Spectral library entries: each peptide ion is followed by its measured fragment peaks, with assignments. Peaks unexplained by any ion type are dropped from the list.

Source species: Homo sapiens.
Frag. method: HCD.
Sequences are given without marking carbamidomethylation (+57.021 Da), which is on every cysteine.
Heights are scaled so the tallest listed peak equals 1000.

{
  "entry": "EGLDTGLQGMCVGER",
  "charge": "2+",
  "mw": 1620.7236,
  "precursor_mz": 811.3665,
  "MZ": [808.341, 936.400, 1106.505, 1207.553, 1322.581, 361.182, 1049.481, 620.280, 187.071, 217.081, 919.374, 175.118, 555.242, 498.217, 282.144, 751.315, 397.171, 415.179, 274.103, 918.385, 573.249, 256.092, 312.153, 668.322, 387.185, 286.140, 300.155, 272.160, 330.165, 143.117, 229.118, 853.399, 159.076, 171.112, 189.086],
  "int": [1000, 834, 710, 389, 317, 279, 249, 244, 222, 176, 168, 145, 143, 139, 120, 118, 115, 75, 59, 58, 56, 54, 50, 49, 45, 45, 45, 44, 44, 44, 43, 42, 41, 41, 39],
  "label": ["y7", "y8", "y10", "y11", "y12", "y3", "y9", "y5", "b2", "internal-DT", "y8-17", "y1", "b6-18", "b5-18", "b3-18", "y6", "b4-18", "b4", "internal-DTG", "y8-18", "b6", "internal-DTG-18", "internal-LDT-18", "b7-18", "a4", "internal-GLD", "b3", "a3", "internal-LDT", "internal-GL-28", "internal-LD", "b9-18", "a2", "internal-GL", "internal-DT-28"]
}
ID confidence: 99%

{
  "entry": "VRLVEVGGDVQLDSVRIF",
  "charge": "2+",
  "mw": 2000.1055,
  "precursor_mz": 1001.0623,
  "MZ": [621.372, 1380.751, 925.512, 1076.611, 861.980, 992.554, 918.522, 1305.679, 1404.757, 597.373, 992.061, 239.151, 1745.953, 1533.803, 256.177, 1152.639, 352.234, 1265.724, 580.345, 1248.661, 451.303, 736.400, 1024.580, 977.545, 120.081, 679.413, 468.329, 1632.868, 696.440, 418.245, 1174.617, 1237.731, 943.006, 1191.633, 261.160, 853.463, 1566.846, 343.209, 435.271],
  "int": [1000, 956, 855, 723, 484, 283, 278, 237, 204, 198, 185, 119, 116, 101, 82, 80, 73, 68, 63, 61, 54, 54, 54, 53, 52, 50, 33, 32, 30, 27, 26, 25, 25, 24, 24, 23, 23, 22, 21],
  "label": ["y5", "b13", "b9", "y9", "b16(2+)", "precursor-17(2+)", "b17(2+)", "y12", "y13", "b5", "precursor-18(2+)", "b2-17", "y16", "y14", "b2", "b11", "b3-17", "b12", "b5-17", "y11", "b4-17", "y6", "b10", "y8", "imm F", "b6-17", "b4", "y15", "b6", "y3-17", "y10-17", "a12", "y17-17(2+)", "y10", "y2-18", "b16-17(2+)", "b15", "internal-SVR", "y3"]
}
ID confidence: 99%